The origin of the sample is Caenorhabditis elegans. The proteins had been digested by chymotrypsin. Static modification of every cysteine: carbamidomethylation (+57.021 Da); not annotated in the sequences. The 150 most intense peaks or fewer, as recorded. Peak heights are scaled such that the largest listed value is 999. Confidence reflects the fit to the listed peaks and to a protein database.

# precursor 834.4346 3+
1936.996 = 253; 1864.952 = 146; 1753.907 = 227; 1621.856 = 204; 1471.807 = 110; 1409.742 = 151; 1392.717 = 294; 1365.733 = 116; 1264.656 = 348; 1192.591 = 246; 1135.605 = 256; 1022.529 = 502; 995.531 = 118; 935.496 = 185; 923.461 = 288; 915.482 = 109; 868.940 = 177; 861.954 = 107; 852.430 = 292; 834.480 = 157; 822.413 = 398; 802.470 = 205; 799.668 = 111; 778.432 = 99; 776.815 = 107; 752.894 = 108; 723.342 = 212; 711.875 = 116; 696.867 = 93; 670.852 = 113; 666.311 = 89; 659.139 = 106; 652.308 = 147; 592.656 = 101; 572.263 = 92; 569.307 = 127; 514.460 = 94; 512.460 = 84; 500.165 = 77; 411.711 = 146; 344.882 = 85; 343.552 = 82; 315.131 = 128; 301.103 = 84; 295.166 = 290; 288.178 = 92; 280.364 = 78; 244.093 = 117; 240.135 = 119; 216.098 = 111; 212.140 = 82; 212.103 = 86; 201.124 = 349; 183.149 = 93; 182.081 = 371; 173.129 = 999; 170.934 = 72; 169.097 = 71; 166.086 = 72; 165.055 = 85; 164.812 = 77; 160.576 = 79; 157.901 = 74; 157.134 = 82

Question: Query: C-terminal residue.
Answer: Y, tyrosine.

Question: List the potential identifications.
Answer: TVPDRAPDAVIEQKTTVDQAALY (0.99)

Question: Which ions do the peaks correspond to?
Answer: 182.081 (y1+) | 295.166 (y2+) | 201.124 (b2+) | 569.307 (b5+) | 852.430 (b8+) | 923.461 (b9+) | 1022.529 (b10+) | 1135.605 (b11+) | 1264.656 (b12+) | 1392.717 (b13+) | 696.867 (b13++) | 1621.856 (b15+) | 861.954 (b16++) | 1936.996 (b18+) | 173.129 (a2+) | 169.097 (internal AP) | 216.098 (internal DQ-CO) | 244.093 (internal DQ) | 315.131 (internal DQA) | 652.308 (internal PDRAPD)

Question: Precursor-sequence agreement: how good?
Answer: From the calculated m/z, 834.4343, an error of +0.4 ppm follows.

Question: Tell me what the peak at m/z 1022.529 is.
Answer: m/z 1022.529 = b10+; the first 10 residues (TVPDRAPDAV), charge 1+.

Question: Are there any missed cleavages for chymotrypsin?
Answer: 1: after L22.